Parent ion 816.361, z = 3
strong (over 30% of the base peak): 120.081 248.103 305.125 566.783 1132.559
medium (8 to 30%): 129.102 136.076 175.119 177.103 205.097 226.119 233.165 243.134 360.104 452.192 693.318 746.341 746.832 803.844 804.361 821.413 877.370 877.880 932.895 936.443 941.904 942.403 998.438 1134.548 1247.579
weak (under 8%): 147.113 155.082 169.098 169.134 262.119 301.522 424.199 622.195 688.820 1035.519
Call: (carb)-GFGFIEFDDEDPVDKC(cam)NLMR [85%] / something unlisted [15%]
Formula: C106H155N27O36S2 | Theoretical neutral mass: 2446.0569 Da | Matched intensity: 83% | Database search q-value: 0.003 | Observed mass: 2446.061 Da | Order not fixed by the main ion series: G1-F2, C16-M19
Assigned peaks: {"y1": 175.12, "y5": 693.32, "y6": 821.41, "y7": 936.44, "y8": 1035.52, "y9": 1132.56, "y9^2": 566.78, "y10": 1247.58, "y11^2": 688.82, "y12^2": 746.34, "y13^2": 803.84, "y14^2": 877.37, "y15^2": 941.90, "y16^2": 998.44, "b2": 248.10, "b3": 305.13, "b4": 452.19, "b15^2": 877.88, "y15-H2O^2": 932.90, "a4": 424.20, "internal FG-CO": 177.10, "internal FG": 205.10, "internal IE": 243.13, "internal DDE": 360.10, "immonium F": 120.08, "y15^2 isotope": 942.40}

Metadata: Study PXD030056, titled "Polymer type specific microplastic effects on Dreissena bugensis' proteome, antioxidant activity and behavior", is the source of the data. Species: Dreissena rostriformis bugensis. The protein sample was treated with trypsin for digestion. Data were collected on Q Exactive HF-X.